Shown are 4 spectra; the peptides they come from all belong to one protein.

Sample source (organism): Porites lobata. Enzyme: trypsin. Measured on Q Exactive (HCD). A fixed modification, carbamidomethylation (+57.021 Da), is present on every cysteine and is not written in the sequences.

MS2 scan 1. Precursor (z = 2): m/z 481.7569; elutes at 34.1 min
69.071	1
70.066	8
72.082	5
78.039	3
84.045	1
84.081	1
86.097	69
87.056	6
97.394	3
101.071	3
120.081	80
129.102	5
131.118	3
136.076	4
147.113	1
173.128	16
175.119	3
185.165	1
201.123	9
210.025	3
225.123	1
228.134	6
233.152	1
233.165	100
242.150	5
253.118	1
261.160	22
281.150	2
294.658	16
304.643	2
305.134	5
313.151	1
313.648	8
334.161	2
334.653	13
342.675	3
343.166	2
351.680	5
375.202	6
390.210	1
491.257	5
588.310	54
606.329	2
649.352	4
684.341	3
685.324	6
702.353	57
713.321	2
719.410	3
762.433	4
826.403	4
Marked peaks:
  175.119 y1
  390.210 y3
  491.257 y4
  588.310 y5
  294.658 y5 2+
  702.353 y6
  351.680 y6 2+
  261.160 b2
  375.202 b3
  684.341 y6-H2O
  685.324 y6-NH3
  342.675 y6-H2O 2+
  343.166 y6-NH3 2+
  233.165 a2
  228.134 int(IN)
  313.151 int(NPT)
  70.066 immonium P
  86.097 immonium L/I
  87.056 immonium N
  120.081 immonium F
Candidates, best first: {"FINPTNTR": "firm"}

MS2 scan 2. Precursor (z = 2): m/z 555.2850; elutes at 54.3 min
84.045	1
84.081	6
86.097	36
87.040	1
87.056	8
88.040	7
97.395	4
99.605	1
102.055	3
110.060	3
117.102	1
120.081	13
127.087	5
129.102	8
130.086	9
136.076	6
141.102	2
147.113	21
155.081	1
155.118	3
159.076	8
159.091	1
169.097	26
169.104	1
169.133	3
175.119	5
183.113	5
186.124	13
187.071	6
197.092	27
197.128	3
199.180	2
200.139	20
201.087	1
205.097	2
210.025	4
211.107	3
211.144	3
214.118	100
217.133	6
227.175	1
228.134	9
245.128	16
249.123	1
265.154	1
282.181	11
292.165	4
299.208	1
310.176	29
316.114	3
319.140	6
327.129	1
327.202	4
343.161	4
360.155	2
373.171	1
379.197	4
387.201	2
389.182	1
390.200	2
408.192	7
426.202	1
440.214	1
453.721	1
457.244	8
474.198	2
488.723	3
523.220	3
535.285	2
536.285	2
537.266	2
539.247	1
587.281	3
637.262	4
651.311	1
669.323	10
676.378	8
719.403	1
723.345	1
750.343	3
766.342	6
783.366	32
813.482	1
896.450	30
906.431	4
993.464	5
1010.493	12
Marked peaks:
  147.113 y1
  310.176 y2
  457.244 y3
  669.323 y5
  783.366 y6
  896.450 y7
  1010.493 y8
  214.118 b2
  327.202 b3
  129.102 y1-H2O
  130.086 y1-NH3
  292.165 y2-H2O
  440.214 y3-NH3
  536.285 y4-H2O
  537.266 y4-NH3
  651.311 y5-H2O
  766.342 y6-NH3
  993.464 y8-NH3
  197.092 b2-NH3
  539.247 b5-NH3
  186.124 a2
  299.208 a3
  200.139 int(NI-CO)
  217.133 int(PF-CO)
  228.134 int(NI)
  245.128 int(PF)
  327.129 int(NDP)
  343.161 int(IND)
  360.155 int(DPF)
  408.192 int(PFY)
  474.198 int(NDPF)
  523.220 int(DPFY)
  84.081 immonium K-NH3
  86.097 immonium L/I
  87.056 immonium N
  88.040 immonium D
  120.081 immonium F
  136.076 immonium Y
Candidates, best first: {"VNINDPFYK": "firm"}

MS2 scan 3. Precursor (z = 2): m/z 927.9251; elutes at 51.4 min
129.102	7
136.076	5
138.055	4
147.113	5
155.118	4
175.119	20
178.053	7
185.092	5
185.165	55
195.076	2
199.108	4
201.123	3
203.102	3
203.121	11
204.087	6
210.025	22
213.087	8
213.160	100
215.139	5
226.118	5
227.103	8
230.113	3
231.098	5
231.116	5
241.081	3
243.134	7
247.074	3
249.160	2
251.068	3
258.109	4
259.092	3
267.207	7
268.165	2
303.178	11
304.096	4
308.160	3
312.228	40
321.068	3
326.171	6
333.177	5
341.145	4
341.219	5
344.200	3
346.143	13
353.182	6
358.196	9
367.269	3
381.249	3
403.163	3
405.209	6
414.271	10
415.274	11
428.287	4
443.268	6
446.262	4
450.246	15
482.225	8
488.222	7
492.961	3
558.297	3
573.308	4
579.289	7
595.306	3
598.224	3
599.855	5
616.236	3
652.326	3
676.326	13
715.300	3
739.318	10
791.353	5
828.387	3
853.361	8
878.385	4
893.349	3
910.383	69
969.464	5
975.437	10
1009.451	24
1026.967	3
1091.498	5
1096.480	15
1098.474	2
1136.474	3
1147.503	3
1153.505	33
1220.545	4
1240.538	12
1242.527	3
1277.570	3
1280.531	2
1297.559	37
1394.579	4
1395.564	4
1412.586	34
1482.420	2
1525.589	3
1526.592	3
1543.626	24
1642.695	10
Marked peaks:
  175.119 y1
  303.178 y2
  450.246 y3
  579.289 y4
  739.318 y5
  853.361 y6
  910.383 y7
  1009.451 y8
  1096.480 y9
  1153.505 y10
  1240.538 y11
  1297.559 y12
  1412.586 y13
  1543.626 y14
  1642.695 y15
  878.385 y16 2+
  213.160 b2
  312.228 b3
  443.268 b4
  558.297 b5
  893.349 y7-NH3
  1136.474 y10-NH3
  1280.531 y12-NH3
  1394.579 y13-H2O
  1395.564 y13-NH3
  1526.592 y14-NH3
  828.387 b9-H2O
  185.165 a2
  415.274 a4
  203.121 int(VM-CO)
  231.116 int(VM)
  247.074 int(MD)
  304.096 int(MDG)
  344.200 int(IVM)
  346.143 int(VMD)
  403.163 int(VMDG)
Candidates, best first: {"VIVMDGSGSVGNCEFQR": "firm"}

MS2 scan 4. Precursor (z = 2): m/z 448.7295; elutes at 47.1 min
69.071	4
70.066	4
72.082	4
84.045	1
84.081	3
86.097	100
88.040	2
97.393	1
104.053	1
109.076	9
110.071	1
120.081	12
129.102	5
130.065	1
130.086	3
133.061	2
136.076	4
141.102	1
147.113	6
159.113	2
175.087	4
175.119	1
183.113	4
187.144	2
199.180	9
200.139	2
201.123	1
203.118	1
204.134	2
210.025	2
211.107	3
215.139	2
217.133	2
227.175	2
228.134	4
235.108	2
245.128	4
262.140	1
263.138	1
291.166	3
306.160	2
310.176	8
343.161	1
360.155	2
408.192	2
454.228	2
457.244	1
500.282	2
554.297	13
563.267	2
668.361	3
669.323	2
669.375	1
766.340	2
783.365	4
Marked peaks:
  147.113 y1
  310.176 y2
  457.244 y3
  554.297 y4
  669.323 y5
  783.365 y6
  228.134 b2
  343.161 b3
  129.102 y1-H2O
  130.086 y1-NH3
  766.340 y6-NH3
  211.107 b2-NH3
  200.139 a2
  217.133 int(PF-CO)
  245.128 int(PF)
  360.155 int(DPF)
  408.192 int(PFY)
  70.066 immonium P
  84.081 immonium K-NH3
  86.097 immonium L/I
  88.040 immonium D
  120.081 immonium F
  136.076 immonium Y
Candidates, best first: {"INDPFYK": "firm"}

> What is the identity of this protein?
VWFA domain-containing protein (PLOB_00043972, A0ABN8PIT9).

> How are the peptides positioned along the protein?
VNINDPFYK (42-50), INDPFYK (44-50), FINPTNTR (71-78), VIVMDGSGSVGNCEFQR (91-107).

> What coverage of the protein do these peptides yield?
34 of 291 amino acid residues (12%).